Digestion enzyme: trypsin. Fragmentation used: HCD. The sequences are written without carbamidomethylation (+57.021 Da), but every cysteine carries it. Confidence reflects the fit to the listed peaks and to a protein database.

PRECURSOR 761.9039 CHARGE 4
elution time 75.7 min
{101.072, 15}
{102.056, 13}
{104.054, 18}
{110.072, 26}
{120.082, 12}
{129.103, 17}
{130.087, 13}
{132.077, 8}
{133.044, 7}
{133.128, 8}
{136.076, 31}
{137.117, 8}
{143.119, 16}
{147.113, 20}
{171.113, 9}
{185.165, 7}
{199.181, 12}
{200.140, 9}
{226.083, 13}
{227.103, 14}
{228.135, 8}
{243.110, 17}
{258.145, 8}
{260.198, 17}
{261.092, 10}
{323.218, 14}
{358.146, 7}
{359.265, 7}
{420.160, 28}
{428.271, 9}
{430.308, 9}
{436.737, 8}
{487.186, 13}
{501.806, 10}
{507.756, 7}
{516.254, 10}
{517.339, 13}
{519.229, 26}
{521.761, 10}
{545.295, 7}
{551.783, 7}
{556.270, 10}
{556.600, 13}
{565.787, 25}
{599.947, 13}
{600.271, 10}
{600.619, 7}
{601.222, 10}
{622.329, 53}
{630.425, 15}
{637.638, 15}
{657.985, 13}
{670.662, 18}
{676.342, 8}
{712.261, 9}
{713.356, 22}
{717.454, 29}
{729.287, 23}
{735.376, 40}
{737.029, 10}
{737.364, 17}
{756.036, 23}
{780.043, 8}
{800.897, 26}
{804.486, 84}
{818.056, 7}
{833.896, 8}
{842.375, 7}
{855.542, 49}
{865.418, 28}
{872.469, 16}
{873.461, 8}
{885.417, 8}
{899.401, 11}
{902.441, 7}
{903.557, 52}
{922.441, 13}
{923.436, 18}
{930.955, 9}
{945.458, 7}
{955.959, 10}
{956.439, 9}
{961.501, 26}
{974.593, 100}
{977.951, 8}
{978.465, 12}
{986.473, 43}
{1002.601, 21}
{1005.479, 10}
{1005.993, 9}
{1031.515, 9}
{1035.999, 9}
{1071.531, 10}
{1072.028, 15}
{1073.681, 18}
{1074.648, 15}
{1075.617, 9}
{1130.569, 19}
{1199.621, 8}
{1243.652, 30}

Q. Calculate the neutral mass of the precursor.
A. Computed: 3043.586 Da. Method: (m/z − 1.00728) × 4.

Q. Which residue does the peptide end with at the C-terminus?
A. Lysine, i.e. K.

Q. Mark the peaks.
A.
y10	974.593
y8	804.486
b12^2	622.329
y9	903.557
b18^2	986.473
b14^2	735.376
b12	1243.652
y7	717.454
b16^2	865.418
b15^2	800.897
b11^2	565.787
int PEMENQ	729.287
y1	147.113
b11	1130.569
imm(M)	104.054
int NQ	243.110
y2	260.198
y1-H2O	129.103
int AV-CO	143.119
imm(Q)	101.072
y6	630.425
b20^2 13C	1072.028
int PE	227.103
b17^2	922.441
b18^3	657.985
y5	517.339
imm(E)	102.056
int PEME	487.186
y1-NH3	130.087
b10^2	516.254
b20^2	1071.531
int EM	261.092
int QV-CO	200.140
b19^2	1035.999
int AV	171.113
y4	430.308
int QV	228.135
int SAV	258.145
b18-NH3^2	977.951
y3	359.265
int PEM	358.146

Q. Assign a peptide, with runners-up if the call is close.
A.
#1 GKKGEQMNSAVLPEMENQVAVSSLSAVIK, 99%

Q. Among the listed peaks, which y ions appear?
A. y1, y2, y3, y4, y5, y6, y7, y8, y9 and y10.